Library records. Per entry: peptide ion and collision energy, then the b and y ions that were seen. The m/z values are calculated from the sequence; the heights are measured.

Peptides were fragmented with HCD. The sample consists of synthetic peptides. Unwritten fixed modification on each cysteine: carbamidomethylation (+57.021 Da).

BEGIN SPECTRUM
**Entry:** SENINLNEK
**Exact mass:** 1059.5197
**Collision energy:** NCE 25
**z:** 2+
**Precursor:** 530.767
#m/e	Relative [%]	Ion
147.113	4	y(1)
217.082	57	b(2)
276.155	5	y(2)
331.125	24	b(3)
390.198	13	y(3)
422.730	8	y(7)++
444.209	7	b(4)
487.251	2	y(8)++
503.282	14	y(4)
558.252	2	b(5)
617.325	63	y(5)
671.336	3	b(6)
730.409	29	y(6)
844.452	100	y(7)
914.421	2	b(8)
973.495	2	y(8)
END SPECTRUM

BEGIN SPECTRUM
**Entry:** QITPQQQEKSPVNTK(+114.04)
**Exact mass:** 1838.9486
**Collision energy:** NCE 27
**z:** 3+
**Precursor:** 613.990
#m/e	Relative [%]	Ion
242.150	15	b(2)
261.156	31	y(1)
336.687	2	y(5)++
343.198	8	b(3)
362.203	27	y(2)
476.246	15	y(3)
568.309	2	b(5)
572.801	2	y(9)++
636.831	4	y(10)++
672.367	14	y(5)
700.860	6	y(11)++
739.884	2	b(13)++
749.386	100	y(12)++
759.400	8	y(6)
790.407	8	b(14)++
799.910	56	y(13)++
856.452	2	y(14)++
887.495	6	y(7)
953.469	2	b(8)
1016.537	4	y(8)
1272.654	3	y(10)
END SPECTRUM

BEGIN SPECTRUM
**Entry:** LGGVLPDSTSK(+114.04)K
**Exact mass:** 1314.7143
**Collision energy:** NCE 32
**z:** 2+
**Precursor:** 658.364
#m/e	Relative [%]	Ion
147.113	4	y(1)
171.113	3	b(2)
228.134	16	b(3)
327.203	33	b(4)
389.251	9	y(2)
438.725	14	y(7)++
440.287	5	b(5)
476.283	6	y(3)
495.267	5	y(8)++
577.330	3	y(4)
664.362	12	y(5)
779.389	7	y(6)
876.442	100	y(7)
989.526	18	y(8)
1145.616	1	y(10)
1202.638	3	y(11)
END SPECTRUM

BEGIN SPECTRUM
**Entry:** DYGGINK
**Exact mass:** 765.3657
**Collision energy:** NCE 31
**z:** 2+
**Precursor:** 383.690
#m/e	Relative [%]	Ion
147.113	7	y(1)
261.156	42	y(2)
279.098	7	b(2)
326.177	2	y(6)++
336.119	1	b(3)
374.240	5	y(3)
431.261	13	y(4)
488.283	100	y(5)
651.346	11	y(6)
END SPECTRUM

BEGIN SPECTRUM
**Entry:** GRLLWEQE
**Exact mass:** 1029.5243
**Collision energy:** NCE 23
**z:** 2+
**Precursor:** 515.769
#m/e	Relative [%]	Ion
148.060	36	y(1)
214.130	5	b(2)
276.119	32	y(2)
313.692	3	b(5)++
327.214	5	b(3)
378.214	24	b(6)++
405.162	10	y(3)
440.298	55	b(4)
442.243	23	b(7)++
591.241	14	y(4)
626.377	85	b(5)
755.420	100	b(6)
817.409	2	y(6)
883.478	58	b(7)
END SPECTRUM

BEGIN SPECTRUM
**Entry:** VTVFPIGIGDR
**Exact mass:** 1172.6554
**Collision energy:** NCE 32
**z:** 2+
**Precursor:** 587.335
#m/e	Relative [%]	Ion
175.119	8	y(1)
201.123	18	b(2)
300.192	7	b(3)
347.167	3	y(3)
364.208	25	y(7)++
437.743	12	y(8)++
447.260	2	b(4)
460.251	2	y(4)
517.273	16	y(5)
630.357	8	y(6)
727.410	100	y(7)
874.478	34	y(8)
973.547	18	y(9)
1074.594	4	y(10)
END SPECTRUM

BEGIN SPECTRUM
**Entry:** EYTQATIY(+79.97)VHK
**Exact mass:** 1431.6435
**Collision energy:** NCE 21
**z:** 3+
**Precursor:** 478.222
#m/e	Relative [%]	Ion
147.113	4	y(1)
284.172	2	y(2)
293.113	4	b(2)
313.639	5	y(4)++
370.181	10	y(5)++
383.240	6	y(3)
420.704	21	y(6)++
456.223	65	y(7)++
520.252	28	y(8)++
570.776	100	y(9)++
593.257	3	b(5)
626.270	30	y(4)
652.308	3	y(10)++
694.304	1	b(6)
739.354	14	y(5)
840.402	11	y(6)
911.439	11	y(7)
END SPECTRUM

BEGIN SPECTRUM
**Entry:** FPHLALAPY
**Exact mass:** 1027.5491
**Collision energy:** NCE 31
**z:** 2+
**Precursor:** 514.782
#m/e	Relative [%]	Ion
182.081	2	y(1)
279.134	100	y(2)
350.171	5	y(3)
382.187	3	b(3)
424.245	2	b(8)++
495.271	3	b(4)
566.309	5	b(5)
679.393	7	b(6)
750.430	21	b(7)
END SPECTRUM

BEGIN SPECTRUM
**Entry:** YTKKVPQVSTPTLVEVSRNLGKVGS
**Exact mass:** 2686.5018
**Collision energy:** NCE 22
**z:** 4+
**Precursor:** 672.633
#m/e	Relative [%]	Ion
519.298	25	y(15)+++
566.822	25	b(10)++
672.049	100	b(18)+++
778.444	75	y(15)++
872.484	25	y(17)++
END SPECTRUM

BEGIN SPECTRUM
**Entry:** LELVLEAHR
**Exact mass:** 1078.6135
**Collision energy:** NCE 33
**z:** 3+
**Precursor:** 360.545
#m/e	Relative [%]	Ion
156.593	3	y(2)++
175.119	53	y(1)
192.111	4	y(3)++
243.134	60	b(2)
312.178	14	y(2)
313.174	11	y(5)++
356.218	7	b(3)
362.709	3	y(6)++
383.215	50	y(3)
455.286	2	b(4)
512.258	66	y(4)
625.342	100	y(5)
724.410	34	y(6)
END SPECTRUM

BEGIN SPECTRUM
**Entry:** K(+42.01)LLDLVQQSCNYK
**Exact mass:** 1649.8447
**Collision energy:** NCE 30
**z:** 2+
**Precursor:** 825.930
#m/e	Relative [%]	Ion
147.113	11	y(1)
284.197	100	b(2)
310.176	11	y(2)
397.281	44	b(3)
424.219	14	y(3)
512.308	54	b(4)
584.250	20	y(4)
625.392	18	b(5)
671.282	42	y(5)
684.335	3	y(11)++
724.460	11	b(6)
799.340	35	y(6)
852.519	7	b(7)
927.399	71	y(7)
1026.467	78	y(8)
1139.551	41	y(9)
1254.578	77	y(10)
1367.662	89	y(11)
1480.746	12	y(12)
END SPECTRUM